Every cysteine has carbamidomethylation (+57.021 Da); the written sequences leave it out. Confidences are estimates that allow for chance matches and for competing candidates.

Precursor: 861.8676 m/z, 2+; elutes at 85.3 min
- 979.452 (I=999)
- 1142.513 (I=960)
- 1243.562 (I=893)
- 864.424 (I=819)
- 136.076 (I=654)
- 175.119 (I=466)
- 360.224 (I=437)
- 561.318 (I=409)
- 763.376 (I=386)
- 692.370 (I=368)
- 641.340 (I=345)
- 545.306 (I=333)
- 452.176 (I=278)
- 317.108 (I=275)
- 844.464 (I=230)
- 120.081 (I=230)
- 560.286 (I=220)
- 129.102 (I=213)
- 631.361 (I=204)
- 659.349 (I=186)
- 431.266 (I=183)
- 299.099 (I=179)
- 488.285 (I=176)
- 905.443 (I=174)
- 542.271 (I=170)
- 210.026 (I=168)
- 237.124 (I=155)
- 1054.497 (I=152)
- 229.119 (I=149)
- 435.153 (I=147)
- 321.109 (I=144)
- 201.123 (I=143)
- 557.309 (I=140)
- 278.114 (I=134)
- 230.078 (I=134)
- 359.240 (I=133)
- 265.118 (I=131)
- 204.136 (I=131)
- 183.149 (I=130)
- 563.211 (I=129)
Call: SDGGYTYDTSDMAAIR
Estimated confidence: 0.99
Not ruled out: none close
PTMs: none
Chemical formula: C71H107N19O29S
Precursor mass error: +0.2 ppm
Bond coverage: 9 of 15
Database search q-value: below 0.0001
From protein: arginine--tRNA ligase (DPMN_108013, A0A9D4K7R2)
Location: 379-394
Assigned peaks: 136.076 immonium Y; 175.119 y1; 230.078 internal-DGG; 237.124 internal-YT-CO; 265.118 internal-YT; 278.114 internal-GGY; 299.099 b4-H2O; 317.108 b4; 359.240 y3; 435.153 internal-TSDM; 561.318 y5; 563.211 b6-H2O; 763.376 y7; 864.424 y8; 979.452 y9; 1142.513 y10; 1243.562 y11

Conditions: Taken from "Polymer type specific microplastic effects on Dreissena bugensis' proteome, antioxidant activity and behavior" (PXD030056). Source species: Dreissena rostriformis bugensis. The sample: material: digestive gland. The protease used was trypsin. What were the spectra measured on? Q Exactive HF-X.